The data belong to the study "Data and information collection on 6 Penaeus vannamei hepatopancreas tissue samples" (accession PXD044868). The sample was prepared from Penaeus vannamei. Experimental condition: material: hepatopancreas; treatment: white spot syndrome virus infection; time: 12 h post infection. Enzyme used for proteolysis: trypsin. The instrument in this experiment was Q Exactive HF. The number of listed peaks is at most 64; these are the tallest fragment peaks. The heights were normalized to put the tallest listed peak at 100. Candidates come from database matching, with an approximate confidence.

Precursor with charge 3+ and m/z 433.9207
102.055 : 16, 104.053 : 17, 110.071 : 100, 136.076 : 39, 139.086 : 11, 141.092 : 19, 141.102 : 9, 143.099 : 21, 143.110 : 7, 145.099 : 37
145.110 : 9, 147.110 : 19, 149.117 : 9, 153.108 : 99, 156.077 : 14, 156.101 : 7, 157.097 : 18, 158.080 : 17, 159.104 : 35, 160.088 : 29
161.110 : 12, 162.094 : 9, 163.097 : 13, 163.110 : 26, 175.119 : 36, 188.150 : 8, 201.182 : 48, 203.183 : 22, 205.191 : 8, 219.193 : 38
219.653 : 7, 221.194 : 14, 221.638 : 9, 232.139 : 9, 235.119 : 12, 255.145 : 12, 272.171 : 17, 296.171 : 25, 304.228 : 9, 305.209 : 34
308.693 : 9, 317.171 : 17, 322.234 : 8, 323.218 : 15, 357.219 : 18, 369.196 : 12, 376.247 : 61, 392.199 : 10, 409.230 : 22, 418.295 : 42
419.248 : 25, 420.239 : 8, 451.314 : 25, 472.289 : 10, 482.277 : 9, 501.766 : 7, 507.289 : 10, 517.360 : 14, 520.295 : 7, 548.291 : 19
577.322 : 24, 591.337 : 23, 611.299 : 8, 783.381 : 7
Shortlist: {"[+304.2054]-IVATNQHGR": "98%"}
Chemical formula: C48[13C]7H94N19[15N]O16; Calculated monoisotopic mass: 1298.7362 Da; Matched intensity: 21%; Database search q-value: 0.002; Protein: Projectin (C7M84_009914, A0A423T5F8); Protein's organism: Penaeus vannamei
Labelled peaks:
* 175.119 = y1
* 232.139 = y2
* 369.196 = y3
* 611.299 = y5
* 783.381 = y7
* 392.199 = y7(2+)
* 418.295 = b1
* 517.360 = b2
* 110.071 = imm H
* 305.209 = tag ion